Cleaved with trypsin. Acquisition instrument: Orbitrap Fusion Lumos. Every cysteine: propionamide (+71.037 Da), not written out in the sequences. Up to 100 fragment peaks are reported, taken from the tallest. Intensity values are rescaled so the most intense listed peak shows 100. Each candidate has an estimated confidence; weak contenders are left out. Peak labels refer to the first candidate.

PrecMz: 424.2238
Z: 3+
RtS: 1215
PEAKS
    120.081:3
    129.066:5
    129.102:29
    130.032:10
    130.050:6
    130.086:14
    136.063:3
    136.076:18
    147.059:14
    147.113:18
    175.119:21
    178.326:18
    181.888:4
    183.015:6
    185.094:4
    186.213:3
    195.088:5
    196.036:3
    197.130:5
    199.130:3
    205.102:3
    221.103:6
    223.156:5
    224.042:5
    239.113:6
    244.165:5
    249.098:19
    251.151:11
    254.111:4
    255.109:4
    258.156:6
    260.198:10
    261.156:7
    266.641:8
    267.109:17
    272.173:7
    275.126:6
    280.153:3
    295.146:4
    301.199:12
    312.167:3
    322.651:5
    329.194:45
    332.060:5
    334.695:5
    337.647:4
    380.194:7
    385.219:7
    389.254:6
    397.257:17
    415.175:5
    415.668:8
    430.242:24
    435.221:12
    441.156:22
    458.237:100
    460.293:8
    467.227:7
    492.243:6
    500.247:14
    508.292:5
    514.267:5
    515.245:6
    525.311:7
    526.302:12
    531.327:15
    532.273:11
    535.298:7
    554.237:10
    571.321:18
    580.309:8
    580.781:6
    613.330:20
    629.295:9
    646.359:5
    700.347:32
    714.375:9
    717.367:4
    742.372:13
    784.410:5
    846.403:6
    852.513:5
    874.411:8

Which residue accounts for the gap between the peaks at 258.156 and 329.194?
The spacing of 71.038 matches alanine (A), whose residue mass is 71.037.

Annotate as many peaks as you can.
mz,ion
129.102,y1-H2O
130.086,y1-NH3
147.113,y1
199.130,y3^2
258.156,b2
260.198,y2
301.199,a3
312.167,b3-NH3
329.194,b3
380.194,int. EHL
397.257,y3
430.242,a4
441.156,int. CEH
458.237,b4
508.292,y4-H2O
526.302,y4
554.237,int. ICEH
571.321,b5
700.347,y5
874.411,b7

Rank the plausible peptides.
- RTAEICEHLK - almost certain
Probably mixed in: LDRLDEPSSNK, 3+, precursor 425.22. Ions: y2 261.156, b3 385.219, y4 435.221, y5 532.273, b5 613.330, b6 742.372